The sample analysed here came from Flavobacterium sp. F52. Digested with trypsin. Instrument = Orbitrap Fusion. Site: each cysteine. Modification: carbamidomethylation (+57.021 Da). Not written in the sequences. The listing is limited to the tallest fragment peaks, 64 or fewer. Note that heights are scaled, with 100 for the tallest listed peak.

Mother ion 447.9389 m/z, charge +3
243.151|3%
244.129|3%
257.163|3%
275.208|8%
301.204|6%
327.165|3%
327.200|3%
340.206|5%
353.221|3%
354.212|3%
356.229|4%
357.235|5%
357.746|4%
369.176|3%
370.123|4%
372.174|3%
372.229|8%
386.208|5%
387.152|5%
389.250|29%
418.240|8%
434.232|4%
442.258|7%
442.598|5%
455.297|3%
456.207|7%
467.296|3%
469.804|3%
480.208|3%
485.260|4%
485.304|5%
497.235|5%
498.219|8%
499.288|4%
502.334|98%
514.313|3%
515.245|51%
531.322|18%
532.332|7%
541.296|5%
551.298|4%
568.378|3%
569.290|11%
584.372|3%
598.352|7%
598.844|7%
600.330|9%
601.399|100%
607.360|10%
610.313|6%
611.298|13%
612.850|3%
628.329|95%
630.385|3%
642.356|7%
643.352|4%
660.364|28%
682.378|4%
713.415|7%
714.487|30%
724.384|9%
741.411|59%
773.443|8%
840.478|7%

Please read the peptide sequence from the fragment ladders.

Converting the precursor at m/z 447.9389 (3+) to neutral mass gives 1340.795 Da.

y series, C-terminal residue first, counted from water plus a proton (19.018):
y2 275.208: +256.190 = possibly K + K
y3 389.250: +114.042 = N
y4 502.334: +113.084 = L/I
y5 601.399: +99.065 = V
y6 714.487: +113.088 = L/I
From the last y ion to the intact peptide (MH+): 627.32 = a gap that this step does not resolve

b series | from N-terminus | start H+ (1.007):
b2 257.163: +256.156 = possibly K + Q
b3 386.208: +129.045 = E
b4 515.245: +129.037 = E
b5 628.329: +113.084 = L/I
b6 741.411: +113.082 = L/I
b7 840.478: +99.067 = V

The steps fix [256.156 Da]EELLVLN[256.190 Da], where a mass stands for residues that they leave open. Leu and Ile weigh the same, so both are written L.

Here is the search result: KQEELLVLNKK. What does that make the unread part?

256.156 = KQ (calculated 256.154)
256.190 = KK (calculated 256.190)
Calculated mass 1340.803 Da; observed 1340.795 Da.

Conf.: 0.99
Assigned peaks:
b2	257.163
y2	275.208
y5²⁺	301.204
internal VLN	327.200
internal LNK	356.229
y6²⁺	357.746
b3-NH3	369.176
internal EEL	372.174
y3-NH3	372.229
b3	386.208
internal QEE	387.152
y3	389.250
internal VLNK	455.297
y8-H2O²⁺	469.804
internal EELL	485.260
y4-NH3	485.304
b4-H2O	497.235
b4-NH3	498.219
y4	502.334
b4	515.245
y5-NH3	584.372
b10²⁺	598.352
y10-NH3²⁺	598.844
a5	600.330
y5	601.399
y10²⁺	607.360
b5-H2O	610.313
b5-NH3	611.298
b5	628.329
a6	713.415
y6	714.487
b6-NH3	724.384
b6	741.411
b7	840.478